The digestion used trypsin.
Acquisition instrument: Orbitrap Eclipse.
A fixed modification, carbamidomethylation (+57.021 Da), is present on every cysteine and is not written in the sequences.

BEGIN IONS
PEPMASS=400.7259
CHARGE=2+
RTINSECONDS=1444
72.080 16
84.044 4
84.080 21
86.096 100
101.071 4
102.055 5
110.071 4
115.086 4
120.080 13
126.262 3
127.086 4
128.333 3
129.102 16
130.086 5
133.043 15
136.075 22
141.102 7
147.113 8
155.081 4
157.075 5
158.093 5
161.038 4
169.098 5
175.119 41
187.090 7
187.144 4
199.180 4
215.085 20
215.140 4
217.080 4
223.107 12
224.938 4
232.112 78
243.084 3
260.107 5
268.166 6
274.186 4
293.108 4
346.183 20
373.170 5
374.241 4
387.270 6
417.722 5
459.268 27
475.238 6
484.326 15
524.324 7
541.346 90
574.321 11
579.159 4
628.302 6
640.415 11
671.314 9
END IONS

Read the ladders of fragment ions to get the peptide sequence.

Precursor m/z = 400.7259, charge = 2+, neutral mass = 799.437 Da.

With water plus a proton (19.018) as the starting point, the y ladder from the C-terminus reads:
y1 175.119: +156.101 = R
y2 274.186: +99.067 = V
y3 387.270: +113.084 = L/I
y4 484.326: +97.056 = P
y5 541.346: +57.020 = G
y6 640.415: +99.069 = V
Going from the last y ion to the whole peptide (MH+): 160.03 = C(+57.02)

The spectrum is assigned to CVGPLVR, calculated mass 799.437 Da. Note that the steps do not separate L from I.

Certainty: very high
Annotation: {"175.119": "y1+", "274.186": "y2+", "387.270": "y3+", "484.326": "y4+", "541.346": "y5+", "640.415": "y6+", "260.107": "b2+", "158.093": "y1-NH3+", "524.324": "y5-NH3+", "133.043": "a1+", "232.112": "a2+", "127.086": "GP-CO internal", "155.081": "GP internal", "268.166": "GPL internal", "72.080": "Imm-V", "86.096": "Imm-L/I"}